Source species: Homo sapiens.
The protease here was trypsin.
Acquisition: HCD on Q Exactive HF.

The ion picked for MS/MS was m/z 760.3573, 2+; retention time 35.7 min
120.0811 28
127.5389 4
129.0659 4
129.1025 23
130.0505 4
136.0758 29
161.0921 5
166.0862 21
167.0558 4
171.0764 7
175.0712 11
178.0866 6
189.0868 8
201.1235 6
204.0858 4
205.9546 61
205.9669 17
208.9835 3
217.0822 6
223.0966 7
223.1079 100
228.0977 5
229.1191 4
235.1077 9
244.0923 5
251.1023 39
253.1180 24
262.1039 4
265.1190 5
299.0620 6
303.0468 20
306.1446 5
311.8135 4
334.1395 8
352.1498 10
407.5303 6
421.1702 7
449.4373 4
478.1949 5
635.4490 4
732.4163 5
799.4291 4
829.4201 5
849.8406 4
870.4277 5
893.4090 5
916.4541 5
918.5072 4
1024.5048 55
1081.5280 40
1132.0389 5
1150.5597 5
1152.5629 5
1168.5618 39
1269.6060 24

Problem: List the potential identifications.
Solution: SYTSGPGSRISSSSF
Probability correct: 99%

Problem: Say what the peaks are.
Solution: a2 at 223.1079; y10 at 1024.5048; y11 at 1081.5280; b2 at 251.1023; y12 at 1168.5618; immonium Y at 136.0758; immonium F at 120.0811; y13 at 1269.6060; y2 at 253.1180; y1 at 166.0862; int. SS at 175.0712; b3 at 352.1498; y2-H2O at 235.1077; b3-H2O at 334.1395; int. TS at 189.0868; b4-H2O at 421.1702; int. TS-H2O at 171.0764; int. IS at 201.1235; int. TS-CO at 161.0921; y8 at 870.4277; b5-H2O at 478.1949; int. YT at 265.1190; b9 at 893.4090; int. SSS-H2O at 244.0923; int. SSS at 262.1039